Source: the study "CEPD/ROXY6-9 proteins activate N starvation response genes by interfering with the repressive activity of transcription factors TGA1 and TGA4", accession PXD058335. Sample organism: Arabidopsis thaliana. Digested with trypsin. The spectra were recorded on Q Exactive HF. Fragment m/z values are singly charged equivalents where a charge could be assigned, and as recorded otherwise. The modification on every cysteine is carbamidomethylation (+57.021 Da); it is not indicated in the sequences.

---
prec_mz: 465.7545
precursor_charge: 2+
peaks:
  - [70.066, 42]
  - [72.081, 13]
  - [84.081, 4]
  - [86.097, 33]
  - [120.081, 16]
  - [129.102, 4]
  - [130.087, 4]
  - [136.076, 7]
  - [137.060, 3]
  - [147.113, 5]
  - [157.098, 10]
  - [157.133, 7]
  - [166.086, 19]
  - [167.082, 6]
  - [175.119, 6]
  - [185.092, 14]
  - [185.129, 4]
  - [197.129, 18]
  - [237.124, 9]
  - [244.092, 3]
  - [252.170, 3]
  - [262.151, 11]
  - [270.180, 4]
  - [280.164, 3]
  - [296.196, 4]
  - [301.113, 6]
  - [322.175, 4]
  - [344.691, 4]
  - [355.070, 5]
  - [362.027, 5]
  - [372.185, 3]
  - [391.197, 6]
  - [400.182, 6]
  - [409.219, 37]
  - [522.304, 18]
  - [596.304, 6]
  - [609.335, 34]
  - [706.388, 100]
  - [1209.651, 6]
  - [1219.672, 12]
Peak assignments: 175.119: y1 | 262.151: y2 | 409.219: y3 | 522.304: y4 | 609.335: y5 | 706.388: y6 | 322.175: b3 | 344.691: y6-H2O++ | 391.197: b4-H2O | 197.129: a2 | 157.098: internal-PS-CO | 167.082: internal-PS-H2O | 185.092: internal-PS | 70.066: imm. P | 86.097: imm. L/I | 120.081: imm. F
Match: [-17.0265]-QLPSIFSR
Confidence: confident
Could also be: n/a
Theoretical neutral mass: 929.4971 Da
Precursor error: -2.8 ppm
Cleavages seen: 6 of 7
Observed mass: 929.494 Da